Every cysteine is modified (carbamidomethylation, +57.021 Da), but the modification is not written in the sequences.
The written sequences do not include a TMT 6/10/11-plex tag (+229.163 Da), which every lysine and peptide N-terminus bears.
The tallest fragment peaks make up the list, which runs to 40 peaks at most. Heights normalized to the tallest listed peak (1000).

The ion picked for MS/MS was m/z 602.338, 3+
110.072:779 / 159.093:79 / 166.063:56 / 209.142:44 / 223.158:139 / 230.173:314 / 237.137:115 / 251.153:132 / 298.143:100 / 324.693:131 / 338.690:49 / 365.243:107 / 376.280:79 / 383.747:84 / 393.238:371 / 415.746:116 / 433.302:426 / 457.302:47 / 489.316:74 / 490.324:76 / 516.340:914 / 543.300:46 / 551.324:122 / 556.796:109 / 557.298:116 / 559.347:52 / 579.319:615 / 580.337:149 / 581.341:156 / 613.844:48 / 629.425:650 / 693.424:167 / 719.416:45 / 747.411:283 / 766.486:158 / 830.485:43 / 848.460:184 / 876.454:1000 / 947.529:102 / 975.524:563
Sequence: YWPAEVHLM[+15.9949]GK, almost certain
Mods: oxidation on M9
Calculated monoisotopic mass: 1803.9748 Da
Share of listed intensity explained: 92%
Cleavages seen: 9 of 10
Protein: Methionine--tRNA ligase (metG, B8FY31)
Residues whose order the peaks leave open: P3-A4
Ions assigned:
* 376.280 = y1
* 433.302 = y2
* 580.337 = y3
* 693.424 = y4
* 830.485 = y5
* 415.746 = y5++
* 613.844 = y9++
* 393.238 = b1
* 579.319 = b2
* 747.411 = b4
* 876.454 = b5
* 975.524 = b6
* 556.796 = b7++
* 516.340 = y3-CH4SO
* 629.425 = y4-CH4SO
* 766.486 = y5-CH4SO
* 383.747 = y5-CH4SO++
* 365.243 = a1
* 551.324 = a2
* 719.416 = a4
* 848.460 = a5
* 947.529 = a6
* 209.142 = internal VH-CO
* 223.158 = internal HL-CO
* 237.137 = internal VH
* 251.153 = internal HL
* 298.143 = internal PAE
* 110.072 = H immonium
* 159.093 = W immonium
* 230.173 = intact tag
* 557.298 = b7++ isotope

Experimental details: The biological material was derived from Desulfitobacterium hafniense DCB-2. Sample details: strain: DCB-2; material: cells; extract: OFF-Gel peptide fraction; fraction: 09. The proteins had been digested by trypsin. Instrument: Orbitrap Fusion Lumos (fragmentation by HCD).